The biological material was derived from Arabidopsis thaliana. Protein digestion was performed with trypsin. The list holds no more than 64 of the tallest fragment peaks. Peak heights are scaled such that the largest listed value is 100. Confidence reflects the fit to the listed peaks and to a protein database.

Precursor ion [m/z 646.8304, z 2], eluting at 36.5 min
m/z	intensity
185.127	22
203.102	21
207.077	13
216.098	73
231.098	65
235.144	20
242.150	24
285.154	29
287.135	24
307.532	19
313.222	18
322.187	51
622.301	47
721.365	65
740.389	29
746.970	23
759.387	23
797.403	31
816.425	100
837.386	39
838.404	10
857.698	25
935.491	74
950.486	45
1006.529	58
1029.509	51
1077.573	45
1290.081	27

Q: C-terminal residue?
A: Residue: arginine (R).

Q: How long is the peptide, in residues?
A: 12 residues.

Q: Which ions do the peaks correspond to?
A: 216.098 (b2) | 285.154 (internal-VAN) | 287.135 (b3) | 322.187 (y2) | 622.301 (y5) | 721.365 (y6) | 816.425 (y7-H2O) | 935.491 (y8) | 1006.529 (y9) | 1077.573 (y10)

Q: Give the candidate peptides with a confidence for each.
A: SQAATIVANDFR
Probability: 0.99

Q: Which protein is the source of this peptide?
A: AUGMIN subunit 1 (AUG1, F4IK01), residues 65 to 76; number of other genes with the same peptide: 2.

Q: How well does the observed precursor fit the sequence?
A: We calculate m/z 646.8333, so the error is -4.5 ppm.

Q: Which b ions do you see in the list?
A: b2 and b3.